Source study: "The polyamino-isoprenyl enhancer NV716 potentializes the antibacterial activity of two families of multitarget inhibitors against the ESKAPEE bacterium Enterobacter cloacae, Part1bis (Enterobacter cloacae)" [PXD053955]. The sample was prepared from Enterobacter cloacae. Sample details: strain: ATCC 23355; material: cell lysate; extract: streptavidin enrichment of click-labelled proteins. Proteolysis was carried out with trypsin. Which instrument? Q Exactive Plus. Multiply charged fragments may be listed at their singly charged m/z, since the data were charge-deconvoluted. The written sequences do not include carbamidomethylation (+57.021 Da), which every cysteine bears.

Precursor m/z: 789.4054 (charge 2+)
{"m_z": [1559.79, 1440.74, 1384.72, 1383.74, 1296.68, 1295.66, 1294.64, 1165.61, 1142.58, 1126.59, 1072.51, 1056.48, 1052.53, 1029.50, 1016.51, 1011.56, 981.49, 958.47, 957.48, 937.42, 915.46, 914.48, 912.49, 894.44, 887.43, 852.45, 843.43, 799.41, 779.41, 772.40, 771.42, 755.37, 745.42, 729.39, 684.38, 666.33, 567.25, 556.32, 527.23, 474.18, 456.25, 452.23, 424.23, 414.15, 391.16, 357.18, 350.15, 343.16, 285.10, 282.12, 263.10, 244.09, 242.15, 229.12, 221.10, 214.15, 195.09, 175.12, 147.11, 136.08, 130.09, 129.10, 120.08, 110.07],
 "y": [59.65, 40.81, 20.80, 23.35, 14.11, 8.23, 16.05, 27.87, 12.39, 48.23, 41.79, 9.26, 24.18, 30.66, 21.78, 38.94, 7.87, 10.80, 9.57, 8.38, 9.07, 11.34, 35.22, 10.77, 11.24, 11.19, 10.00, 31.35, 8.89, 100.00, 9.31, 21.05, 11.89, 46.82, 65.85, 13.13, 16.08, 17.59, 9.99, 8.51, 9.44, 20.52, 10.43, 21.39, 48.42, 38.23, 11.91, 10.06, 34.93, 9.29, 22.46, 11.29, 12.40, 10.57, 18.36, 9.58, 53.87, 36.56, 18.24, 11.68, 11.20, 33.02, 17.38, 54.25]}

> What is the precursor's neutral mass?
Taking the proton mass 1.00728 off the m/z and then multiplying by 2 gives 1576.796 Da.

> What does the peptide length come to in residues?
16 residues.

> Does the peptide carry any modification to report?
The answer is no.

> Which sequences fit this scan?
HGSGIDVIDQPAAAAR
Est. probability: 0.99

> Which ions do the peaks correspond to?
immonium H 110.07
y1 175.12
b2 195.09
b3 282.12
internal IDQ 357.18
a5 424.23
b5 452.23
internal VIDQ 456.25
y6 556.32
b6 567.25
b7 666.33
y7 684.38
b8 779.41
y8 799.41
b9 894.44
y9 912.49
y10 1011.56
y11 1126.59
y13 1296.68
y14 1383.74
y15 1440.74

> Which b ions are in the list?
b2, b3, b5, b6, b7, b8 and b9.

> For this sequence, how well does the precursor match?
The expected m/z is 789.4052, making the error +0.3 ppm.

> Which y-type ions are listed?
y1, y6, y7, y8, y9, y10, y11, y13, y14 and y15.

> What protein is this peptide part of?
Hydroxyacid dehydrogenase (HWQ14_06310, A0A7H8UBS4), residues 75 to 90.